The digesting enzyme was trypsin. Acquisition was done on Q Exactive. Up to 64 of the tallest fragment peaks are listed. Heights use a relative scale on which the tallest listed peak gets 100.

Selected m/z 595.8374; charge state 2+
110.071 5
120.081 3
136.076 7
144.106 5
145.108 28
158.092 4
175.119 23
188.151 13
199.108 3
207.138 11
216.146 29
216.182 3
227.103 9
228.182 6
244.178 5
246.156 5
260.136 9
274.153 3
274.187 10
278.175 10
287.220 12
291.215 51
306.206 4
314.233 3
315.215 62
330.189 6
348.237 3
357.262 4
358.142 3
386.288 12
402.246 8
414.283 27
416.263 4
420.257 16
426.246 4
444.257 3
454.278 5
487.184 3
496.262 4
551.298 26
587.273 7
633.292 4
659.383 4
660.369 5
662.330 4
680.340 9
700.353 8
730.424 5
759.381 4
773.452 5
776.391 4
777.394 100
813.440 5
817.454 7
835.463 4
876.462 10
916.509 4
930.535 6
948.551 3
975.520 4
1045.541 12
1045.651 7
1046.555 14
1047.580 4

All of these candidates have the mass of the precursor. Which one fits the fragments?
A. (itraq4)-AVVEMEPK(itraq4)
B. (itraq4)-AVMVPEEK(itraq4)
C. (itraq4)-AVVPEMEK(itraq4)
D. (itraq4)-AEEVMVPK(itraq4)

Best fit: C
Matched fragment ions of the b and y series: 7 for A, 6 for B, 9 for C and 3 for D.

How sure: very strong, 99%
Peak annotations: 291.215 y1; 420.257 y2; 551.298 y3; 680.340 y4; 777.394 y5; 876.462 y6; 216.146 b1; 315.215 b2; 414.283 b3; 274.187 y1-17; 402.246 y2-18; 662.330 y4-18; 759.381 y5-18; 188.151 a1; 287.220 a2; 386.288 a3; 199.108 int. PE-28; 227.103 int. PE; 358.142 int. PEM; 487.184 int. PEME; 145.108 tag ion